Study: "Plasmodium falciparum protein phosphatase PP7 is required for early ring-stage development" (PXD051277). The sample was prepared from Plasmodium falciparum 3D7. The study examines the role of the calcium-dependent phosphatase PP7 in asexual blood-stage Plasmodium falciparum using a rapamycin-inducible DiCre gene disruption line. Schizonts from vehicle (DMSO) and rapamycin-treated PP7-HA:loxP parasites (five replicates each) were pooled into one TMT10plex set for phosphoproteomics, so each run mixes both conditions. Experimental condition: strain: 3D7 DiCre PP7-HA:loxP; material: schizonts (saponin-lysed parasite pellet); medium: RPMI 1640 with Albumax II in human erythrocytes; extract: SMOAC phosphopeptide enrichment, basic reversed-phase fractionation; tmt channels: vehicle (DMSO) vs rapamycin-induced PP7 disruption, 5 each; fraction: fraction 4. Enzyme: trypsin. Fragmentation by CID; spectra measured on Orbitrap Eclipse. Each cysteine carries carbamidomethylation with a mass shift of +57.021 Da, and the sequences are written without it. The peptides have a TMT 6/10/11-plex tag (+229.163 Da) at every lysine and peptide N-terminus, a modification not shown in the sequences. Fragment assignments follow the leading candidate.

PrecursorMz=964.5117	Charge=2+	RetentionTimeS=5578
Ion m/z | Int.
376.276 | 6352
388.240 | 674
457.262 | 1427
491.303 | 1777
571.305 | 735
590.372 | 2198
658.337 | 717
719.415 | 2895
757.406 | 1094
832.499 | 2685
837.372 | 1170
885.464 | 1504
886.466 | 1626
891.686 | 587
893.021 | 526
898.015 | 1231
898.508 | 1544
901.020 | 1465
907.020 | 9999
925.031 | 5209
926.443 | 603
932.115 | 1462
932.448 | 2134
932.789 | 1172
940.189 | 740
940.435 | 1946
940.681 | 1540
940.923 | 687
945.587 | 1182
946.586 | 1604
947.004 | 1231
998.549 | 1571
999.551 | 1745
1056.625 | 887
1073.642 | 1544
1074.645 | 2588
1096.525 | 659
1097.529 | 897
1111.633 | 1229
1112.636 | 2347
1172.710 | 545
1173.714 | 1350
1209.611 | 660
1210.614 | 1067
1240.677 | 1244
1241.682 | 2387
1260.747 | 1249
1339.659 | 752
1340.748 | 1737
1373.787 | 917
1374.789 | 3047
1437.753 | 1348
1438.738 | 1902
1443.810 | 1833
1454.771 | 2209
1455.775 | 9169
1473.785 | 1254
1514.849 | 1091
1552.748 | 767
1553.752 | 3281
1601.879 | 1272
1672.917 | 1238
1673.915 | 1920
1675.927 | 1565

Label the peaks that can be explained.
* 376.28 = y1
* 491.30 = y2
* 590.37 = y3
* 719.42 = y4
* 832.50 = y5
* 945.59 = y6
* 1073.64 = y7
* 1172.71 = y8
* 1373.79 = y10
* 388.24 = b2
* 1096.53 = b8
* 1209.61 = b9
* 1552.75 = b12
* 1056.63 = y7-NH3
* 457.26 = b3-H3PO4
* 571.31 = b4-H3PO4
* 658.34 = b5-H3PO4
* 757.41 = b6-H3PO4
* 837.37 = b6-H2O
* 885.46 = b7-H3PO4
* 998.55 = b8-H3PO4
* 1111.63 = b9-H3PO4
* 1240.68 = b10-H3PO4
* 1454.77 = b12-H3PO4
* 886.47 = b7-H3PO4 isotope
* 999.55 = b8-H3PO4 isotope
* 1097.53 = b8 isotope

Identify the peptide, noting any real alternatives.
SAS[+79.9663]NSVQIIEVDK
Conf.: 0.90
Alternatives: S[+79.9663]ASNSVQIIEVDK, probability 0.05
Too few site-determining ions to place the modification firmly.

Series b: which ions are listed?
b2, b8, b9 and b12.

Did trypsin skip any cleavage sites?
Zero.